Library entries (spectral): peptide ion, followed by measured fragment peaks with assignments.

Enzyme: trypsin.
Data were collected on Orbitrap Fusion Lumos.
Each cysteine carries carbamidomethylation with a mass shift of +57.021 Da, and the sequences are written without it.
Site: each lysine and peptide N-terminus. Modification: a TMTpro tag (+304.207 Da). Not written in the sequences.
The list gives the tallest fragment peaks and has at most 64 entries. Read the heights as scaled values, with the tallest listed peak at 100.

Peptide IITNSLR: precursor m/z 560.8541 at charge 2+
- 216.097;1
- 226.822;15
- 230.170;7
- 233.180;3
- 261.144;1
- 271.176;4 (y2-NH3)
- 285.118;2
- 285.157;2
- 288.203;6 (y2)
- 305.214;8 (cleaved tag)
- 323.225;3
- 342.251;2
- 342.690;2
- 358.208;2 (y3-NH3)
- 375.234;2 (y3)
- 385.221;1
- 389.179;1
- 390.304;7 (a1)
- 398.204;2
- 408.249;3
- 416.212;3 (ITNS internal)
- 418.299;16 (b1)
- 446.235;2
- 451.320;2
- 454.785;4
- 455.286;4
- 472.250;4 (y4-NH3)
- 489.278;3 (y4)
- 491.277;5
- 531.382;12 (b2)
- 547.848;4
- 551.848;4 (prec-H2O²⁺)
- 574.289;4
- 586.365;4
- 590.327;5 (y5)
- 604.362;5
- 614.419;2 (b3-H2O)
- 632.431;7 (b3)
- 639.909;2
- 686.378;2 (y6-NH3)
- 687.380;4
- 688.425;1
- 696.429;1
- 696.931;3
- 703.409;11 (y6)
- 746.473;10 (b4)
- 759.961;8
- 760.959;8
- 762.469;8
- 762.967;10
- 805.508;2 (a5)
- 815.493;5 (b5-H2O)
- 829.452;2
- 833.505;12 (b5)
- 860.480;1
- 870.506;2
- 888.525;5
- 891.538;7
- 942.538;12
- 948.557;6
- 959.562;100
- 963.571;37
- 965.582;59
- 987.559;7
Match confidence: confident, 99%

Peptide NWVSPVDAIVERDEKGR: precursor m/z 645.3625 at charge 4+
- 110.071;8
- 159.092;19 (immonium W)
- 200.138;5
- 226.813;54
- 226.830;52
- 230.170;7
- 280.661;7
- 289.174;17
- 294.659;12
- 305.214;6 (cleaved tag)
- 312.155;7 (PVD internal)
- 352.700;6
- 355.542;9 (y6³⁺)
- 387.719;6
- 388.216;6
- 396.224;18
- 397.246;19 (y4²⁺)
- 417.295;13
- 419.256;41 (b1)
- 433.756;9
- 451.319;23
- 454.759;8 (y5²⁺)
- 489.336;10
- 492.952;36 (y10³⁺)
- 532.342;12
- 533.311;7
- 546.358;12
- 547.349;6
- 548.368;7
- 575.344;8
- 577.342;17 (a2)
- 596.666;36 (y13³⁺)
- 605.334;100 (b2)
- 620.374;17
- 625.679;12 (y14³⁺)
- 703.409;14 (y9²⁺)
- 704.399;34 (b3)
- 738.925;40 (y10²⁺)
- 775.424;17
- 787.929;16 (y11-NH3²⁺)
- 791.438;34 (b4)
- 796.437;39 (y11²⁺)
- 806.768;62
- 885.989;17 (y13-NH3²⁺)
- 893.471;44 (b13²⁺)
- 894.499;80 (y13²⁺)
- 929.012;11 (y14-H2O²⁺)
- 938.015;96 (y14²⁺)
- 987.547;26 (b6)
- 996.522;7
- 1006.549;9
- 1063.574;11
- 1080.593;11 (y16²⁺)
- 1103.597;7
- 1120.567;6
- 1128.593;9
- 1129.078;12
- 1135.091;6
- 1137.613;8
- 1156.124;6
- 1447.699;6
- 2342.395;6
Match confidence: confident, 99%

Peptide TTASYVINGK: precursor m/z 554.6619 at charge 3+
- 136.076;57 (immonium Y)
- 215.139;8
- 216.098;27
- 226.822;69
- 230.170;7
- 233.180;10
- 258.677;13
- 283.178;6
- 294.669;6
- 297.155;7
- 304.673;27
- 305.217;16 (cleaved tag)
- 308.713;13
- 323.227;17
- 324.189;10
- 335.694;9
- 379.230;10
- 388.289;13
- 389.220;14
- 404.283;36
- 421.251;33
- 440.242;19
- 451.320;37 (y1)
- 453.249;86
- 461.304;58
- 462.256;34
- 462.754;36
- 505.297;9
- 507.311;10 (b2)
- 508.343;49 (y2)
- 544.341;13
- 578.348;16 (b3)
- 605.357;24 (y3-NH3)
- 608.340;98
- 609.342;100
- 622.384;52 (y3)
- 643.410;12
- 644.413;13
- 647.370;57 (b4-H2O)
- 665.379;64 (b4)
- 680.419;15
- 707.407;35
- 708.411;68
- 718.447;14 (y4-NH3)
- 735.469;21 (y4)
- 745.372;9
- 750.906;10
- 753.920;12
- 758.460;8
- 782.436;6
- 800.443;25 (a5)
- 810.430;29 (b5-H2O)
- 821.455;8
- 822.455;22
- 827.452;6
- 828.443;78 (b5)
- 840.486;7
- 904.488;11
- 905.496;26
- 922.503;8
- 923.503;15
- 927.513;30 (b6)
- 946.581;6
- 950.454;6
Match confidence: confident, 99%